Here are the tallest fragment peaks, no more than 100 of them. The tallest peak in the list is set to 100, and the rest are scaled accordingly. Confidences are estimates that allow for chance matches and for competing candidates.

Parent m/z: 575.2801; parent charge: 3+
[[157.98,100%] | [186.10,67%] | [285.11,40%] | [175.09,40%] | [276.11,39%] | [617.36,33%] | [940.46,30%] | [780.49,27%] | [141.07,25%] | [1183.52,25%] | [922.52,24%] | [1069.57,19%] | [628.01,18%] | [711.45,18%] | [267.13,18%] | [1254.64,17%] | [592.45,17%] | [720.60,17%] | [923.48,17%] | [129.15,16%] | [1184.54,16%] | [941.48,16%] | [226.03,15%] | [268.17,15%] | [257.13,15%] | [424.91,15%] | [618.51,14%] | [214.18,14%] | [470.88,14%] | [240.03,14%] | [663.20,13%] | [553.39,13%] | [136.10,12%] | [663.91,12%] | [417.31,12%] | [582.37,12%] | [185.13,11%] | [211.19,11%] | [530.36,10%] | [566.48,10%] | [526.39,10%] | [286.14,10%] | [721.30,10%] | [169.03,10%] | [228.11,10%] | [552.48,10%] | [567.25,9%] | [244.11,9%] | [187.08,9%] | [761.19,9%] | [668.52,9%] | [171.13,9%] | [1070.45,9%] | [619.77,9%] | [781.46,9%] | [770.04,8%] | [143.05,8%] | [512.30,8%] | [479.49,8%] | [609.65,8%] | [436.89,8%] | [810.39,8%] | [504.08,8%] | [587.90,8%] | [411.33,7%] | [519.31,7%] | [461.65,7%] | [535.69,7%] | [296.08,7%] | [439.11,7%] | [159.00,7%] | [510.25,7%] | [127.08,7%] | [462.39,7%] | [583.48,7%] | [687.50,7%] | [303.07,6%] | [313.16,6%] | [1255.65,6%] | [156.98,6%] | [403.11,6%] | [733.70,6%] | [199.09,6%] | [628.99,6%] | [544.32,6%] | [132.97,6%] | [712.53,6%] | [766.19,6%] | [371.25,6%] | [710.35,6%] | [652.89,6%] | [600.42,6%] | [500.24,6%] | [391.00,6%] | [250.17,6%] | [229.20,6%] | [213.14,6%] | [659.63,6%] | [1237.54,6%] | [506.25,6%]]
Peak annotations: y1 +R (175.09), y2 +K (303.07), y3 +N (417.31), y4 +I (530.36), y5 +S (617.36), y6 +Y (780.49), y7 +C[+57.0215] (940.46), y7^2 (470.88), y8 +E (1069.57), y9 +N (1183.52), y9^2 (592.45), y10 +A (1254.64), y10^2 (628.01), y11^2 +A (663.20), y12^2 +N (720.60), y13^2 +V (770.04), b2 +NA (186.10), b3 +V (285.11), y4-H2O (512.30), y5-NH3 (600.42), y8-H2O^2 (526.39), y10-NH3 (1237.54), b2-NH3 (169.03), b3-H2O (267.13), a2 (157.98), a3 (257.13), b13^2 or y12-H2O^2 (711.45), Imm-Y (136.10), y5 M+1 (618.51), y6 M+1 (781.46), y7 M+1 (941.48), y8 M+1 (1070.45), y9 M+1 (1184.54), y10 M+1 (1255.65)
Candidate peptides:
* NAVNAANEC[+57.0215]YSINKR [confident, 99%]
Modifications: carbamidomethylation on C9
Molecular formula: C70H114N24O25S
Calculated mass: 1722.8108 Da
Mass error: +4.5 ppm
Share of listed intensity explained: 52%
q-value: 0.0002
Observed mass: 1722.818 Da

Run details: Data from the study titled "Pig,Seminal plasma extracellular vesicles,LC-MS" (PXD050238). The sample is from Sus scrofa domesticus. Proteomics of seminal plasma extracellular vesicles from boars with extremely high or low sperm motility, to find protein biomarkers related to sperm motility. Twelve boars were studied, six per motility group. Experimental condition: strain: Yorkshire; material: seminal plasma extracellular vesicles; extract: ultracentrifugation-isolated vesicles, urea lysis, FASP trypsin digest. Digestion protease: trypsin. Spectra were recorded on Orbitrap Fusion using HCD fragmentation. Low-resolution MS/MS; allow 0.5 m/z on fragment masses.